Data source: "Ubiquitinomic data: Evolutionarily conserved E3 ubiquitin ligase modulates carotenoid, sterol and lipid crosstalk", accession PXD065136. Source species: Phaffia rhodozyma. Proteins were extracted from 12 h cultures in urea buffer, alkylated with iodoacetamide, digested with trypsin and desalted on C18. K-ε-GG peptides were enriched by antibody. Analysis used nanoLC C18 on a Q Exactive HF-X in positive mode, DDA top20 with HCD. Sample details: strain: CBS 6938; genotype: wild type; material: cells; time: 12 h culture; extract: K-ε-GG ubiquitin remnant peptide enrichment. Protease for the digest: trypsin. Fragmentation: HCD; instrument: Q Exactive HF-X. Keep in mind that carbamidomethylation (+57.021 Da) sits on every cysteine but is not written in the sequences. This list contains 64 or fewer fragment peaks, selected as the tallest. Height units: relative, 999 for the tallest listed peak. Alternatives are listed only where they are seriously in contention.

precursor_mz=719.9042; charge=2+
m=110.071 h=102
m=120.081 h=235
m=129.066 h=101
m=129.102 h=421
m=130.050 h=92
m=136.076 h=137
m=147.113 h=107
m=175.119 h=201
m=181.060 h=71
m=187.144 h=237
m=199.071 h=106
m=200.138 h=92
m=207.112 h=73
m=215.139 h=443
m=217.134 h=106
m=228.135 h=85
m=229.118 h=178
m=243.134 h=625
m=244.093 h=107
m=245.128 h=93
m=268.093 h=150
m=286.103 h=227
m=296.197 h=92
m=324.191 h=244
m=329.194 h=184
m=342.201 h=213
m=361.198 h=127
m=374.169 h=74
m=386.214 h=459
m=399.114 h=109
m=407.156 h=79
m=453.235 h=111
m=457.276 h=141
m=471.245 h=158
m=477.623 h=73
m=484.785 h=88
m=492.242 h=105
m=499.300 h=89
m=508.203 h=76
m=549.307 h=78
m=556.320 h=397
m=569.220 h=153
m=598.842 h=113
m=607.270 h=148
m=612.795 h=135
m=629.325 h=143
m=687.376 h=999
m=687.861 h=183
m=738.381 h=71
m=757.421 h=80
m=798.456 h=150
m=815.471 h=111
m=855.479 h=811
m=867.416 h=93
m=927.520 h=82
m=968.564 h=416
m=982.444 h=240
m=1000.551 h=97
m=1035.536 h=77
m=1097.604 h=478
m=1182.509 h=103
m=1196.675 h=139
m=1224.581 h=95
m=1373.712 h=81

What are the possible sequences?
ELVELGK(gg)GLGPGR, probability 99%

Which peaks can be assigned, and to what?
175.12  y1
215.14  a2
228.14  int(GLG)
229.12  int(VE)
243.13  b2
324.19  b3-H2O
329.19  y3
342.20  b3
386.21  y4
453.24  b4-H2O
471.25  b4
484.79  y9++
499.30  y5
549.31  y10++
556.32  y6
598.84  y11++
798.46  y7
855.48  y8
968.56  y9
1097.60  y10
1196.68  y11